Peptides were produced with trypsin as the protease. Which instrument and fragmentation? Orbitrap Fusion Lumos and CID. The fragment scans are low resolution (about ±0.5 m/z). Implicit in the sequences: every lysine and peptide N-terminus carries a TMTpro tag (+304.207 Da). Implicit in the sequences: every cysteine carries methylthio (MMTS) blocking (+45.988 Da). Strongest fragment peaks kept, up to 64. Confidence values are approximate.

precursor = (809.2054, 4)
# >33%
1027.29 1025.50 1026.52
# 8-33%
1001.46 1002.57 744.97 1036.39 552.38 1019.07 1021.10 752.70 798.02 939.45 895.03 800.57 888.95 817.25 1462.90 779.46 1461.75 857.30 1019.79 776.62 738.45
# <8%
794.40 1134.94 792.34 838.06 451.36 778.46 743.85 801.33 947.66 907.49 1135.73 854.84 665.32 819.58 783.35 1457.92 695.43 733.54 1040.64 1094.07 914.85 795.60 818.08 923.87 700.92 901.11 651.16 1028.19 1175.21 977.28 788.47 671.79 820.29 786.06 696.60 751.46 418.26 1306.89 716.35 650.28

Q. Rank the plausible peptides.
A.
#1 LMTHVDKAEGTTYRDELLTK - 0.99

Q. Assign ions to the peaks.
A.
y1	451.36
y2	552.38
y3	665.32
y4	778.46
y5	907.49
y13++	901.11
b1	418.26
b3	650.28
b6	1001.46
b14+++	738.45
b15+++	776.62
b18+++	895.03
b13-H2O++	1019.79
b17+++ or y12-NH3++	857.30

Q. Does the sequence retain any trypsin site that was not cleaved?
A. 2 left uncut: after K7 and R14.

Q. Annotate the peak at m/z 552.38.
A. The peak at m/z 552.38 is assigned to y2, which represents the last 2 residues (TK), charge 1+.

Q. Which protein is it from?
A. AP-3 complex subunit delta-1 (AP3D1, O14617), residues 380 to 399.

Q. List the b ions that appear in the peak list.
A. b1, b3, b6, b14, b15 and b18.